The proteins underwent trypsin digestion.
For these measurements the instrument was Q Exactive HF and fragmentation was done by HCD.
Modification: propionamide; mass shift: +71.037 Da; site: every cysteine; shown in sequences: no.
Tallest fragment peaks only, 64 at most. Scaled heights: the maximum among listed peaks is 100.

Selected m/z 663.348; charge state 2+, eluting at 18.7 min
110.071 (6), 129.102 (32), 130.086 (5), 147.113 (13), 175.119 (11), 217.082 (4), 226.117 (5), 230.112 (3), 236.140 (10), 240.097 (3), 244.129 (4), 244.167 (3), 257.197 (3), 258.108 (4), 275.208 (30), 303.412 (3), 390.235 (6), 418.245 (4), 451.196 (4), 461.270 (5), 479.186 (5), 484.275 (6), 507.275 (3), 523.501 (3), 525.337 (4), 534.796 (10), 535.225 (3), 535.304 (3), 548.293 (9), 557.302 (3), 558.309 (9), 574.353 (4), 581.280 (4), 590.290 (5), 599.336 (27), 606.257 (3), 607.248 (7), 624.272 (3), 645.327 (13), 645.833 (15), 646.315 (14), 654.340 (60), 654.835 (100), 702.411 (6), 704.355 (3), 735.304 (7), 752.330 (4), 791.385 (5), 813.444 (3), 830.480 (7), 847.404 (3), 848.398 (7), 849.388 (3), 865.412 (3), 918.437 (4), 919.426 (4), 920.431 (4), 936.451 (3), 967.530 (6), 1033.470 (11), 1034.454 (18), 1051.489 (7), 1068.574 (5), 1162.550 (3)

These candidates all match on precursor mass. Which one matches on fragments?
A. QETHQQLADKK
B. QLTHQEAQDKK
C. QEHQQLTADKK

QETHQQLADKK, choice A.

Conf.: very high, 99%
Assigned peaks:
y1: 147.113
y2: 275.208
y3: 390.235
y4: 461.270
y5: 574.353
y6: 702.411
y7: 830.480
y8: 967.530
y8²⁺: 484.275
y9: 1068.574
y9²⁺: 534.796
b2: 258.108
b5: 624.272
b6: 752.330
b7: 865.412
b8: 936.451
b9: 1051.489
b10²⁺: 590.290
y1-H2O: 129.102
y1-NH3: 130.086
y2-H2O: 257.197
y7-NH3: 813.444
b2-H2O: 240.097
b4-NH3: 479.186
b5-H2O: 606.257
b5-NH3: 607.248
b6-NH3: 735.304
b7-H2O: 847.404
b7-NH3: 848.398
b8-H2O: 918.437
b8-NH3: 919.426
b9-H2O: 1033.470
b9-NH3: 1034.454
b10-NH3: 1162.550
b10-H2O²⁺: 581.280
a2: 230.112
p-H2O²⁺: 654.340
p-NH3²⁺: 654.835
internal DK: 244.129
imm(H): 110.071
b8-NH3 M+1: 920.431